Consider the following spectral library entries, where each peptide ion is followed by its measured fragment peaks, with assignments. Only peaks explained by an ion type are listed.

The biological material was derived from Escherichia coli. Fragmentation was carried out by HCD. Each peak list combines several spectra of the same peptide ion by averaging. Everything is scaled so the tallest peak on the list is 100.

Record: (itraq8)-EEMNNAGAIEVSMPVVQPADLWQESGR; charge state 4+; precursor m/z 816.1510
1581.811 (18.4) = y(14) | 1286.618 (13.2) = y(11) | 1269.596 (13.3) = y(11)-NH3 | 1234.609 (12.2) = b(9) | 1158.559 (100.0) = y(10) |
1121.524 (60.7) = b(8) | 1050.486 (21.7) = b(7) | 993.461 (14.9) = b(6) | 990.469 (16.9) = y(8) | 922.421 (24.3) = b(5) |
875.441 (26.3) = y(7) | 808.380 (24.2) = b(4) | 762.356 (25.2) = y(6) | 694.338 (20.4) = b(3) | 579.786 (9.3) = y(10) 2+ |
576.277 (21.8) = y(5) | 563.297 (28.3) = b(2) | 448.217 (10.9) = y(4) | 434.255 (29.0) = b(1) | 424.257 (20.4) = int PVVQ |
397.207 (9.7) = int PADL | 319.174 (17.6) = y(3) | 305.211 (15.5) = intact tag | 296.198 (27.0) = int PVV | 284.125 (20.1) = int PAD |
280.130 (10.0) = y(5)-NH3 2+ | 243.135 (20.5) = int IE | 228.136 (12.2) = int VQ | 197.130 (70.0) = int PV | 175.120 (14.3) = y(1) |
169.134 (60.2) = int PV-CO | 159.092 (16.3) = immonium W | 104.054 (23.2) = immonium M | 102.056 (13.3) = immonium E | 101.072 (17.7) = immonium Q
Certainty: 0.99

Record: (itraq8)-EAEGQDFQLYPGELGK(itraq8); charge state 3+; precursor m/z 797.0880
1322.664 (16.5) = b(9) | 1209.576 (46.9) = b(8) | 1181.566 (6.9) = a(8) | 1081.515 (29.2) = b(7) | 1067.612 (10.7) = y(7) |
934.447 (96.1) = b(6) | 904.545 (100.0) = y(6) | 819.419 (27.0) = b(5) | 807.492 (21.5) = y(5) | 750.467 (7.7) = y(4) |
691.360 (12.5) = b(4) | 634.337 (41.9) = b(3) | 621.426 (24.9) = y(3) | 534.313 (6.3) = y(7) 2+ | 508.341 (57.7) = y(2) |
505.293 (28.4) = b(2) | 452.776 (34.4) = y(6) 2+ | 451.319 (30.1) = y(1) | 434.256 (46.6) = b(1) | 397.212 (12.0) = int PGEL |
305.212 (20.0) = intact tag | 301.117 (11.2) = int GQD | 284.126 (46.2) = int PGE | 276.136 (17.8) = int FQ | 263.105 (10.0) = int DF |
235.109 (18.7) = int DF-CO | 186.089 (9.0) = int GQ | 155.083 (32.6) = int PG | 136.077 (69.1) = immonium Y | 127.088 (9.5) = int PG-CO |
102.056 (7.9) = immonium E | 101.072 (30.1) = immonium Q
Certainty: 0.99

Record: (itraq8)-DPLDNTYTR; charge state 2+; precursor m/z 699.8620
979.491 (78.3) = y(8) | 962.472 (5.7) = y(8)-NH3 | 961.482 (4.7) = y(8)-H2O | 882.440 (2.5) = y(7) | 769.353 (5.0) = y(6) |
745.406 (4.9) = b(4) | 654.326 (27.7) = y(5) | 637.300 (2.9) = y(5)-NH3 | 440.219 (2.7) = int PLDN | 420.239 (100.0) = b(1) |
326.174 (3.9) = int PLD | 305.211 (10.0) = intact tag | 276.168 (3.1) = y(2) | 259.142 (5.1) = y(2)-NH3 | 175.120 (23.3) = y(1) |
158.094 (4.4) = y(1)-NH3 | 136.077 (11.0) = immonium Y
Certainty: 0.99

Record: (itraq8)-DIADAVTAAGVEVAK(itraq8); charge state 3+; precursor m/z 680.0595
1189.635 (21.1) = b(10) | 1132.612 (8.8) = b(9) | 1061.575 (9.5) = b(8) | 1043.564 (7.4) = b(8)-H2O | 990.537 (12.2) = b(7) |
977.591 (8.6) = y(7) | 972.529 (24.7) = b(7)-H2O | 906.557 (23.8) = y(6) | 889.492 (44.4) = b(6) | 790.424 (87.6) = b(5) |
750.466 (42.6) = y(4) | 719.386 (69.4) = b(4) | 621.424 (42.1) = y(3) | 522.354 (81.0) = y(2) | 451.316 (100.0) = y(1) |
420.238 (36.7) = b(1) | 305.210 (28.4) = intact tag | 301.152 (7.6) = int TAAG | 286.139 (8.7) = int DAV | 102.056 (13.7) = immonium E
Certainty: 0.99

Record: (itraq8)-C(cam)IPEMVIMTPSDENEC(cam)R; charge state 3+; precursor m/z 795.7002
1238.480 (35.5) = y(10) | 1147.604 (17.9) = b(7) | 1107.437 (21.5) = y(9) | 1034.535 (66.6) = b(6) | 1006.392 (100.0) = y(8) |
935.463 (71.2) = b(5) | 909.332 (18.8) = y(7) | 804.422 (75.5) = b(4) | 707.278 (31.9) = y(5) | 578.325 (84.1) = b(2) |
578.235 (16.4) = y(4) | 550.330 (7.2) = a(2) | 503.701 (31.8) = y(8) 2+ | 465.244 (48.6) = b(1) | 335.152 (21.0) = y(2) |
305.211 (17.5) = intact tag | 227.103 (33.9) = int PE | 199.108 (16.1) = int TP | 175.119 (25.8) = y(1) | 104.053 (84.5) = immonium M
Certainty: 0.99